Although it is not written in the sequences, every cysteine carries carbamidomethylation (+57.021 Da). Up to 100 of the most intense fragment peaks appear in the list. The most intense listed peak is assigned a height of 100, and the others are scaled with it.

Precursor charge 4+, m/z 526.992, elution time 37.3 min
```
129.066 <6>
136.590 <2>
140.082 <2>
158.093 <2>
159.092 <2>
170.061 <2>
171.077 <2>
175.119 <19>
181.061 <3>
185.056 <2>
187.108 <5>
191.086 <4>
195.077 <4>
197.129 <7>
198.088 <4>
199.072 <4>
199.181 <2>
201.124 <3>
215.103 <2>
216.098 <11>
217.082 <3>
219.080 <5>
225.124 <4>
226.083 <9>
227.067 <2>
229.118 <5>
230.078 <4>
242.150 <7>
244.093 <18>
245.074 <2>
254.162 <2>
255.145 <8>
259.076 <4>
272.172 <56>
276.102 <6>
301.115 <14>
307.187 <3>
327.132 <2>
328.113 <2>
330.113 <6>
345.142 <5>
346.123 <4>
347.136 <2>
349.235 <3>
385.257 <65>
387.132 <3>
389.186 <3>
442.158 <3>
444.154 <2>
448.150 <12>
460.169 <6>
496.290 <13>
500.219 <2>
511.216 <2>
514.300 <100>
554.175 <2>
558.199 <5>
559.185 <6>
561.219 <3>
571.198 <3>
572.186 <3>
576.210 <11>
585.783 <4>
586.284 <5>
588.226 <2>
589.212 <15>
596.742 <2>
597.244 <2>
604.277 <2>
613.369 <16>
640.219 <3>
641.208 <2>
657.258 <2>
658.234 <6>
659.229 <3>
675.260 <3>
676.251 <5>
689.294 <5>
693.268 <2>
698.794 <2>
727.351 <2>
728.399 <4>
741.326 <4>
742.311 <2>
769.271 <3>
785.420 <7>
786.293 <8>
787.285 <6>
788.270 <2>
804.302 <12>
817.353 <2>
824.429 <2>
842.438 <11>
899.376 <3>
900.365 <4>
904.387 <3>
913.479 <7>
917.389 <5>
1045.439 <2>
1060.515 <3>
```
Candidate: NETDESQIQM[+15.9949]AGGDVELPR
Probability correct: 99%
Competing matches: -
Modifications: oxidation on M10 | Explained intensity: 78% | Bonds covered: 16 of 18 | Protein match: Complexin-3 (CPLX3, Q8WVH0) | Position in protein: 85-103 | Taxon: Homo sapiens | Order not fixed by the main ion series: N1-E2, S6-Q7
Fragment ions: 175.119 = y1; 272.172 = y2; 136.590 = y2++; 385.257 = y3; 514.300 = y4; 613.369 = y5; 307.187 = y5++; 728.399 = y6; 785.420 = y7; 842.438 = y8; 913.479 = y9; 1060.515 = y10; 244.093 = b2; 345.142 = b3; 460.169 = b4; 589.212 = b5; 804.302 = b7; 917.389 = b8; 1045.439 = b9; 158.093 = y1-NH3; 254.162 = y2-H2O; 255.145 = y2-NH3; 496.290 = y4-H2O; 824.429 = y8-H2O; 585.783 = y11-H2O++; 226.083 = b2-H2O; 227.067 = b2-NH3; 327.132 = b3-H2O; 328.113 = b3-NH3; 442.158 = b4-H2O; 571.198 = b5-H2O; 572.186 = b5-NH3; 658.234 = b6-H2O; 786.293 = b7-H2O; 899.376 = b8-H2O; 900.365 = b8-NH3; 216.098 = a2; 561.219 = a5; 129.066 = internal AG; 187.108 = internal DV-CO; 191.086 = internal M[+15.9949]A-CO; 199.072 = internal TD-H2O; 201.124 = internal VE-CO; 215.103 = internal DV; 217.082 = internal TD; 219.080 = internal M[+15.9949]A; 229.118 = internal VE; 230.078 = internal GGD; 242.150 = internal QI; 276.102 = internal QM[+15.9949]; 301.115 = internal AGGD; 346.123 = internal ETD; 347.136 = internal QM[+15.9949]A; 389.186 = internal IQM[+15.9949]; 586.284 = y11-H2O++ 13C

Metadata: The sample is from Homo sapiens. Digestion protease: trypsin. The method of fragmentation was HCD.